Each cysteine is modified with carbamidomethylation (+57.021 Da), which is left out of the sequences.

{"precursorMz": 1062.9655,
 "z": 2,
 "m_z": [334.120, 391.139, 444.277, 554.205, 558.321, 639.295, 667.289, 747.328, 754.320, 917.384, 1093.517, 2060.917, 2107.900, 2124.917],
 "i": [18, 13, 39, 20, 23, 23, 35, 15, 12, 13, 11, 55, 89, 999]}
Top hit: WM[+15.9949]GYISYDGSNNYNPSLK
Conf.: likely, 75%
Competing matches: W[+15.9949]MGYISYDGSNNYNPSLK [unlikely, 10%]
The fragments leave the site open.
Neutral mass: 2123.916 Da
Matched peaks for the first candidate: 444.277 is y4, 558.321 is y5 +N, 1093.517 is y10, 334.120 is b2 +WM[+15.9949], 391.139 is b3 +G, 554.205 is b4 +Y, 667.289 is b5 +I, 754.320 is b6 +S, 917.384 is b7 +Y, 639.295 is a5, 2124.917 is precursor

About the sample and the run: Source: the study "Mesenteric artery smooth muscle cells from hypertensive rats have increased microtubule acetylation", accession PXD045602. The sample is from Rattus norvegicus. Experimental condition: material: mesenteric artery; extract: anti-acetylated tubulin immunoprecipitation, trypsin and Glu-C digest. Proteolysis was carried out with trypsin. Acquisition instrument: timsTOF Pro. These are deconvoluted peaks, so an ion of higher charge, the precursor included, can appear at its 1+ m/z.